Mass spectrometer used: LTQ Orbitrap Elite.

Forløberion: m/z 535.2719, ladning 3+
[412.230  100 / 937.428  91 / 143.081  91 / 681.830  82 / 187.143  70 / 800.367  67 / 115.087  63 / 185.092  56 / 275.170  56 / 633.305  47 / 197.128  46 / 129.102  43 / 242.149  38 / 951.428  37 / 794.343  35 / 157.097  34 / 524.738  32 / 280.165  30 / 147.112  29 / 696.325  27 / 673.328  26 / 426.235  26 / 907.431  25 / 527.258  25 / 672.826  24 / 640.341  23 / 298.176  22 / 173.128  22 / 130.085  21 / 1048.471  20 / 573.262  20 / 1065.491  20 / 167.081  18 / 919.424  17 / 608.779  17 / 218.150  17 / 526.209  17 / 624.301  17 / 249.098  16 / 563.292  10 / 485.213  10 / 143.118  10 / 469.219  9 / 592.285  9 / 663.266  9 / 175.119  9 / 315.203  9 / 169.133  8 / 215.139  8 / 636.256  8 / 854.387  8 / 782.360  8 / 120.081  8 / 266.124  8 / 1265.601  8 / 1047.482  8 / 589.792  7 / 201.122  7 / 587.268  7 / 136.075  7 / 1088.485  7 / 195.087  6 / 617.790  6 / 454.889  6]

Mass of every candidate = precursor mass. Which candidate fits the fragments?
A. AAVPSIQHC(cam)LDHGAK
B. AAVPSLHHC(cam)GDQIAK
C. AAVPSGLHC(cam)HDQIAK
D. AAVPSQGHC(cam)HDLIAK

A, sequence AAVPSIQHC(cam)LDHGAK. b and y ion matches: 17 for A, 11 for B, 10 for C and 9 for D.

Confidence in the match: 0.99
Annotated peaks: {"412.23": "y4", "937.43": "y8", "143.08": "b2", "681.83": "y12 2+", "800.37": "y7", "115.09": "a2", "185.09": "internal-PS", "275.17": "y3", "633.31": "y11 2+", "197.13": "internal-VP", "129.10": "y1-H2O", "242.15": "b3", "157.10": "internal-PS-CO", "524.74": "y9-NH3 2+", "280.17": "internal-PSI-H2O", "147.11": "y1", "673.33": "y12-H2O 2+ isotope", "426.24": "b5", "527.26": "y5", "672.83": "y12-H2O 2+", "640.34": "y6", "298.18": "internal-PSI", "130.09": "y1-NH3", "1048.47": "y9-NH3", "1065.49": "y9", "167.08": "internal-PS-H2O", "919.42": "y8-H2O", "218.15": "y2", "526.21": "internal-HC(cam)LD", "624.30": "y11-H2O 2+", "563.29": "internal-PSIQH", "469.22": "y8 2+", "169.13": "internal-VP-CO", "782.36": "y7-H2O", "266.12": "internal-QH", "1265.60": "y11", "1047.48": "y9-H2O", "589.79": "y10 2+", "201.12": "y2-NH3", "195.09": "internal-HG", "454.89": "y12 3+"}